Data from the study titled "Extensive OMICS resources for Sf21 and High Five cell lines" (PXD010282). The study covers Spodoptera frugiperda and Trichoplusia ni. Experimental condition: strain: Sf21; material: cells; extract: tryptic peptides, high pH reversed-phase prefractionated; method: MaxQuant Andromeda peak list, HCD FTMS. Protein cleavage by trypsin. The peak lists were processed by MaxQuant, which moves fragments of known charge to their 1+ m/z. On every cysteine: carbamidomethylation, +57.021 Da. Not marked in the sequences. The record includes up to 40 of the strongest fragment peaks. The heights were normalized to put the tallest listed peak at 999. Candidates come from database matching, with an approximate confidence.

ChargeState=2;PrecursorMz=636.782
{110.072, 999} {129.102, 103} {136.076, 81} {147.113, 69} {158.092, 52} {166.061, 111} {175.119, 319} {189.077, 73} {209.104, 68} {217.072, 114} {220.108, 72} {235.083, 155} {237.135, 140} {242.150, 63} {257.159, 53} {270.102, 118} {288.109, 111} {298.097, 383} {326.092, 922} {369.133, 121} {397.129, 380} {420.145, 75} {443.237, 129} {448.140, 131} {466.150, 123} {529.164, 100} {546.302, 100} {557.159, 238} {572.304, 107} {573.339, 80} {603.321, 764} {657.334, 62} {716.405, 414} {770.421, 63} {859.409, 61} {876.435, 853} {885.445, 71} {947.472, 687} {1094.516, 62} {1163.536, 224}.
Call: [Formyl]-CHACIGGTNVR - very likely
Monoisotopic mass: 1271.5499 Da | Measured neutral mass: 1271.549 Da
Annotated peaks:
immonium H: 110.072
y1-NH3: 158.092
y1: 175.119
internal HA: 209.104
y2-NH3: 257.159
a2: 298.097
b2: 326.092
a3: 369.133
b3: 397.129
a4: 529.164
y5: 546.302
b4: 557.159
y6: 603.321
y7: 716.405
y8-NH3: 859.409
y8: 876.435
y9: 947.472